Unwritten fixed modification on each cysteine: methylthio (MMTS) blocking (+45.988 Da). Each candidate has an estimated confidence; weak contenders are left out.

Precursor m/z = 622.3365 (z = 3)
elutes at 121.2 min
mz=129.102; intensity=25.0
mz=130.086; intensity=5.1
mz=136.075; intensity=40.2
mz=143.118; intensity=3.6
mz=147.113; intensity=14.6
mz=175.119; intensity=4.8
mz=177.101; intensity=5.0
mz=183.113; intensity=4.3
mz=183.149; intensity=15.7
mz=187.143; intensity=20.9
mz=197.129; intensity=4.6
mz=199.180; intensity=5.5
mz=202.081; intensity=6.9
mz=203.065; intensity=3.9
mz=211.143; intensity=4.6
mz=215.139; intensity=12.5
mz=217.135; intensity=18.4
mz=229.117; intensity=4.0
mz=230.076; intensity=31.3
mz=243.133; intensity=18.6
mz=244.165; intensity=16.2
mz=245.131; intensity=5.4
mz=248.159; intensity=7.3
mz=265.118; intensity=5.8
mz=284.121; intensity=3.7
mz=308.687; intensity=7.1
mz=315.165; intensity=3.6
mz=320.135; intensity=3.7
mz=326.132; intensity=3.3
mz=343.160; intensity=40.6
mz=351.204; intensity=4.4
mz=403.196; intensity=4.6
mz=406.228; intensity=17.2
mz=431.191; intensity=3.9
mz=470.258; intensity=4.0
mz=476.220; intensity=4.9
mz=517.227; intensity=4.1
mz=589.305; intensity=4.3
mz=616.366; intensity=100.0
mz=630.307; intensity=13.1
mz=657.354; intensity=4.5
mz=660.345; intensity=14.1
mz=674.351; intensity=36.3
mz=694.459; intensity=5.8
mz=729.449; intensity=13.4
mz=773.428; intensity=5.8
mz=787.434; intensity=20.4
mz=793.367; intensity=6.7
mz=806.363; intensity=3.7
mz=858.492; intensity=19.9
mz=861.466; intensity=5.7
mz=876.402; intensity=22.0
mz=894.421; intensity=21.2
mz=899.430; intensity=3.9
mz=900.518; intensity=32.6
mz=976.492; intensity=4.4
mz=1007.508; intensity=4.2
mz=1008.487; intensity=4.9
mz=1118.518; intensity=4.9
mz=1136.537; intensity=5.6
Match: DSGKEIYTIEIPISATK
How sure: 0.99
Could also be: n/a
Mods: none
Monoisotopic mass: 1863.9830 Da
Precursor mass error: +2.5 ppm
Intensity explained: 57%
Cleavages seen: 11 of 16
Observed mass: 1863.988 Da
Interpreted peaks: y1-H2O at 129.102; y1-NH3 at 130.086; imm Y at 136.075; y1 at 147.113; int. IP-CO at 183.149; int. TI-CO at 187.143; int. TI-H2O at 197.129; b2 at 203.065; int. IP at 211.143; int. TI at 215.139; int. EI at 243.133; y2 at 248.159; int. YT at 265.118; y6^2 at 308.687; int. GKE at 315.165; y4 at 406.228; int. PISAT at 470.258; b5 at 517.227; y6 at 616.366; b6 at 630.307; y7 at 729.449; b7 at 793.367; y8 at 858.492; b8-H2O at 876.402; b8 at 894.421; b9 at 1007.508; b10-H2O at 1118.518; b10 at 1136.537

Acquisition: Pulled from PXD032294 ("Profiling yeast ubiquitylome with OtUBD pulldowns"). Sample organism: Saccharomyces cerevisiae. Recorded for this sample: material: whole cell lysate, affinity pulldown eluate; medium: YPD; time: mid-exponential phase. The protein sample was treated with trypsin for digestion. Source instrument: Q Exactive.